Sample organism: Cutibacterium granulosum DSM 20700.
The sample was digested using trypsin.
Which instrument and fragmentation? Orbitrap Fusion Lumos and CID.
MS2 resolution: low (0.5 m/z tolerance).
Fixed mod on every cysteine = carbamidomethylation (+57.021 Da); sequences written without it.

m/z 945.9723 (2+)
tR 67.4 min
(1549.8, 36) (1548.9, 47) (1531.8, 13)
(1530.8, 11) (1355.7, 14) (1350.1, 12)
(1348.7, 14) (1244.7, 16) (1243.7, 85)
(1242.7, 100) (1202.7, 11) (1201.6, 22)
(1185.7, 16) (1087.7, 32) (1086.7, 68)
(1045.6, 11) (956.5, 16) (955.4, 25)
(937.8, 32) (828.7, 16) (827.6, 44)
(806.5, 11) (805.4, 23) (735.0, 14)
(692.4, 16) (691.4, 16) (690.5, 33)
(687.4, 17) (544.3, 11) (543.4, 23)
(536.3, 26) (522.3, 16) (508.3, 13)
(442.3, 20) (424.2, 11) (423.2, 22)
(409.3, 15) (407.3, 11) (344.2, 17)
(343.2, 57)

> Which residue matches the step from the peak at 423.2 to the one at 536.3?
The peaks are 113.1 apart, matching leucine or isoleucine (L/I) with residue mass 113.1.

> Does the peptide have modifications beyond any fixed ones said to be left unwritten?
Negative.

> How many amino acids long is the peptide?
The peptide is 16 residues long.

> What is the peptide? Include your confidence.
FCDLIGVMQHFTVPAR
Assignment confidence: almost certain

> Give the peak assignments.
{"y3+": 343.2, "b3+": 423.2, "y4+": 442.3, "a4+": 508.3, "b4+": 536.3, "y5+": 543.4, "y5+ isotope": 544.3, "y6+": 690.5, "y6+ isotope": 691.4, "y13++": 735.0, "b7+": 805.4, "b7+ isotope": 806.5, "y7+": 827.6, "y7+ isotope": 828.7, "y8+": 955.4, "y8+ isotope": 956.5, "y9+": 1086.7, "y9+ isotope": 1087.7, "y10+": 1185.7, "b10+": 1201.6, "b10+ isotope": 1202.7, "y11+": 1242.7, "y11+ isotope": 1243.7, "b11+": 1348.7, "y12+": 1355.7, "b13-H2O+": 1530.8, "b13-NH3+": 1531.8, "b13+": 1548.9, "b13+ isotope": 1549.8}

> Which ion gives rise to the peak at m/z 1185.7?
m/z 1185.7: y10+, the last 10 residues (VMQHFTVPAR), charge 1+.